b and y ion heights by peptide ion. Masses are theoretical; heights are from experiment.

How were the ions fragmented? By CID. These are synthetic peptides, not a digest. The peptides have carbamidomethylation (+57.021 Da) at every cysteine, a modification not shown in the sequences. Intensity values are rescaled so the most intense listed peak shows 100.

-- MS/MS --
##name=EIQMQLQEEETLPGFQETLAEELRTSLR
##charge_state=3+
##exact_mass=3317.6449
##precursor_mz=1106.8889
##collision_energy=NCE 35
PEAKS
371.193  1.0% [b3+]
630.292  1.0% [b5+]
709.386  2.0% [y12++]
743.376  3.0% [b6+]
773.415  3.0% [y13++]
846.949  1.0% [y14++]
871.434  2.0% [b7+]
875.460  3.0% [y15++]
923.987  100.0% [y16++]
980.529  15.0% [y17++]
1000.477  3.0% [b8+]
1031.052  11.0% [y18++]
1074.590  5.0% [y9+]
1095.574  8.0% [y19++]
1129.519  1.0% [b9+]
1160.095  11.0% [y20++]
1187.674  1.0% [y10+]
1224.616  12.0% [y21++]
1258.562  2.0% [b10+]
1288.722  14.0% [y11+]
1345.188  4.0% [y23++]
1359.610  4.0% [b11+]
1409.217  2.0% [y24++]
1472.694  5.0% [b12+]
1474.737  7.0% [y25++]
1538.766  1.0% [y26++]

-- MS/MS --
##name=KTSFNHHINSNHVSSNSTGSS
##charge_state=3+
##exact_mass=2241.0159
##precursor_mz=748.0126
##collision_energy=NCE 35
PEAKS
351.151  6.4% [y4+]
426.709  4.3% [b7++]
438.183  4.3% [y5+]
483.251  14.9% [b8++]
540.273  8.5% [b9++]
582.250  2.1% [y12++]
639.258  8.5% [y7+]
640.810  12.8% [b11++]
695.813  29.8% [y14++]
709.340  38.3% [b12++]
715.352  19.2% [b6+]
726.290  21.3% [y8+]
758.874  38.3% [b13++]
764.343  4.3% [y15++]
802.390  21.3% [b14++]
825.358  8.5% [y9+]
832.872  4.3% [y16++]
852.411  2.1% [b7+]
889.894  4.3% [y17++]
902.927  57.5% [b16++]
946.443  57.5% [b17++]
962.417  6.4% [y10+]
965.495  8.5% [b8+]
996.967  63.8% [b18++]
1006.944  19.2% [y19++]
1025.478  100.0% [b19++]
1057.468  55.3% [y20++]
1068.994  12.8% [b20++]
1277.535  4.3% [y13+]

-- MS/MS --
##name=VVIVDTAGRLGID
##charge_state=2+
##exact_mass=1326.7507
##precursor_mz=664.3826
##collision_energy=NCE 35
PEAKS
199.144  2.0% [b2+]
247.129  6.0% [y2+]
304.150  5.0% [y3+]
312.228  7.0% [b3+]
411.297  5.0% [b4+]
417.234  23.0% [y4+]
456.269  3.0% [b9++]
512.811  4.0% [b10++]
526.324  7.0% [b5+]
541.322  55.0% [b11++]
565.314  12.0% [y11++]
573.336  9.0% [y5+]
597.864  100.0% [b12++]
614.848  2.0% [y12++]
627.371  6.0% [b6+]
630.357  29.0% [y6+]
698.408  14.0% [b7+]
701.394  9.0% [y7+]
755.430  6.0% [b8+]
802.442  10.0% [y8+]
911.531  44.0% [b9+]
917.469  21.0% [y9+]
1016.537  12.0% [y10+]
1024.615  26.0% [b10+]
1081.636  52.0% [b11+]
1129.621  10.0% [y11+]

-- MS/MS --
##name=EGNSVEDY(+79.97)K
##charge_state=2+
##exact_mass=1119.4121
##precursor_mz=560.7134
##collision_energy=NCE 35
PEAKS
301.114  3.0% [b3+]
388.146  2.0% [b4+]
390.142  30.0% [y2+]
467.681  6.0% [y7++]
487.215  7.0% [b5+]
496.192  2.0% [y8++]
505.169  34.0% [y3+]
616.257  35.0% [b6+]
634.212  100.0% [y4+]
731.284  15.0% [b7+]
733.280  26.0% [y5+]
820.312  16.0% [y6+]
934.355  3.0% [y7+]
974.314  2.0% [b8+]
991.377  1.0% [y8+]

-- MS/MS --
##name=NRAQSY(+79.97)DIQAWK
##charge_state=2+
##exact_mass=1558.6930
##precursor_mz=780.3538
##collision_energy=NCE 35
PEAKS
271.151  14.0% [b2+]
333.192  24.0% [y2+]
342.188  12.0% [b3+]
404.229  35.0% [y3+]
458.171  5.0% [b7++]
470.247  16.0% [b4+]
502.218  2.0% [y7++]
514.714  12.0% [b8++]
532.288  16.0% [y4+]
557.279  9.0% [b5+]
578.743  15.0% [b9++]
609.763  12.0% [y9++]
614.261  27.0% [b10++]
645.372  71.0% [y5+]
707.301  24.0% [b11++]
723.332  38.0% [y11++]
760.399  23.0% [y6+]
800.309  6.0% [b6+]
915.336  100.0% [b7+]
1003.428  4.0% [y7+]
1028.420  37.0% [b8+]
1090.460  21.0% [y8+]
1156.478  55.0% [b9+]
1218.519  3.0% [y9+]
1227.515  98.0% [b10+]
1289.556  22.0% [y10+]
1413.595  34.0% [b11+]

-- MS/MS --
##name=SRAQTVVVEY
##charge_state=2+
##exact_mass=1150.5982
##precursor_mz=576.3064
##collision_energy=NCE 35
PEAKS
182.081  12.0% [y1+]
311.124  28.0% [y2+]
371.714  4.0% [b7++]
410.192  30.0% [y3+]
421.248  22.0% [b8++]
443.236  5.0% [b4+]
485.769  100.0% [b9++]
509.261  28.0% [y4+]
544.284  4.0% [b5+]
608.329  2.0% [y5+]
643.352  45.0% [b6+]
709.377  3.0% [y6+]
742.421  72.0% [b7+]
841.489  98.0% [b8+]
908.472  2.0% [y8+]
970.532  38.0% [b9+]

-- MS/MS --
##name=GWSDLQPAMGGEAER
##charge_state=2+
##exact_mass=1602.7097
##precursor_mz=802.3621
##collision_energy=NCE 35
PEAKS
244.108  2.0% [b2+]
304.162  1.0% [y2+]
375.199  2.0% [y3+]
446.167  3.0% [b4+]
459.211  1.0% [y9++]
504.241  1.0% [y4+]
523.240  3.0% [y10++]
559.251  16.0% [b5+]
561.263  4.0% [y5+]
618.284  23.0% [y6+]
637.296  5.0% [y12++]
680.812  8.0% [y13++]
687.310  40.0% [b6+]
749.325  13.0% [y7+]
773.851  45.0% [y14++]
784.362  41.0% [b7+]
820.362  3.0% [y8+]
855.400  2.0% [b8+]
917.415  100.0% [y9+]
986.440  14.0% [b9+]
1043.462  1.0% [b10+]
1045.473  23.0% [y10+]
1100.483  2.0% [b11+]
1158.557  4.0% [y11+]
1229.526  3.0% [b12+]
1273.584  4.0% [y12+]
1360.616  2.0% [y13+]
1429.605  4.0% [b14+]

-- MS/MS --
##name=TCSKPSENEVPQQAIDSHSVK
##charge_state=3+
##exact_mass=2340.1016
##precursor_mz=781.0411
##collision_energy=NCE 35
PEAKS
262.086  5.0% [b2+]
331.152  1.0% [b6++]
333.213  2.0% [y3+]
349.118  2.0% [b3+]
393.211  1.0% [y7++]
428.730  3.0% [y8++]
452.695  2.0% [b8++]
470.272  3.0% [y4+]
477.213  6.0% [b4+]
492.759  1.0% [y9++]
517.216  13.0% [b9++]
556.788  4.0% [y10++]
557.304  22.0% [y5+]
566.751  4.0% [b10++]
574.265  1.0% [b5+]
605.315  100.0% [y11++]
615.277  3.0% [b11++]
654.849  9.0% [y12++]
661.297  3.0% [b6+]
672.331  14.0% [y6+]
679.306  2.0% [b12++]
719.370  4.0% [y13++]
743.336  7.0% [b13++]
785.415  2.0% [y7+]
790.340  4.0% [b7+]
835.396  2.0% [b15++]
840.913  1.0% [y15++]
856.452  18.0% [y8+]
884.429  2.0% [y16++]
892.910  2.0% [b16++]
904.383  2.0% [b8+]
932.955  29.0% [y17++]
984.511  13.0% [y9+]
997.003  2.0% [y18++]
1004.955  3.0% [b18++]
1033.426  18.0% [b9+]
1040.519  10.0% [y19++]
1048.471  4.0% [b19++]
1098.005  5.0% [b20++]
1112.569  4.0% [y10+]
1132.494  64.0% [b10+]
1209.622  57.0% [y11+]
1308.691  1.0% [y12+]
1357.605  2.0% [b12+]

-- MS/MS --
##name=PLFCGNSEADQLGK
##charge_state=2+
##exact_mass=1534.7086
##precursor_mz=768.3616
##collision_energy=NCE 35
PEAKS
317.218  14.0% [y3+]
358.213  22.0% [b3+]
445.277  26.0% [y4+]
518.243  18.0% [b4+]
560.304  24.0% [y5+]
575.265  5.0% [b5+]
589.759  11.0% [y11++]
631.341  36.0% [y6+]
663.293  67.0% [y12++]
689.308  17.0% [b6+]
719.835  11.0% [y13++]
760.384  14.0% [y7+]
776.340  2.0% [b7+]
847.416  40.0% [y8+]
905.382  13.0% [b8+]
961.458  21.0% [y9+]
976.419  10.0% [b9+]
1018.480  100.0% [y10+]
1091.446  37.0% [b10+]
1178.511  74.0% [y11+]
1219.505  10.0% [b11+]
1325.579  81.0% [y12+]
1332.589  20.0% [b12+]
1389.610  4.0% [b13+]
1438.663  4.0% [y13+]